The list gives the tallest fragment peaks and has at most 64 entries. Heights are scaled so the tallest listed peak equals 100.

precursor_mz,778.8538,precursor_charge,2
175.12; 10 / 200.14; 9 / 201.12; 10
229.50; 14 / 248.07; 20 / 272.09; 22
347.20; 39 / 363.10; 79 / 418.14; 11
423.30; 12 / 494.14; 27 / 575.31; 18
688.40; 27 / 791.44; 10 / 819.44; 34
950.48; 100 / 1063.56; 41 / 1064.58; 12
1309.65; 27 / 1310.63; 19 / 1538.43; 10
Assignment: SC(+57.02)DMIMMILDATR
Confidence in the match: confident, 99%
Modifications: carbamidomethylation on C2; Formula: C62H109N17O21S4; Calculated mass: 1555.6867 Da; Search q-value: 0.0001; Neutral mass: 1555.693 Da; Residues whose order the peaks leave open: S1-C2, L9-D10, A11-T12
Marked peaks:
175.12  y1
347.20  y3
575.31  y5
688.40  y6
819.44  y7
950.48  y8
1063.56  y9
1309.65  y11
248.07  b2
363.10  b3
494.14  b4

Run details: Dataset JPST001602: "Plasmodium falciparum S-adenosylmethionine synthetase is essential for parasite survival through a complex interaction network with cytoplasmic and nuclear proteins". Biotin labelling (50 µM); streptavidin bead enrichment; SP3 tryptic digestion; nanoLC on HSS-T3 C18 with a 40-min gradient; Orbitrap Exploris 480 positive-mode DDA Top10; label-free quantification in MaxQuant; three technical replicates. Sample conditions: organism: Plasmodium falciparum; strain: NF54; extract: streptavidin pull-down of biotinylated proteins; method: nanoLC-MS/MS Orbitrap Exploris 480 DDA positive mode. Enzyme used for proteolysis: trypsin. Tandem mass spectra were obtained by HCD.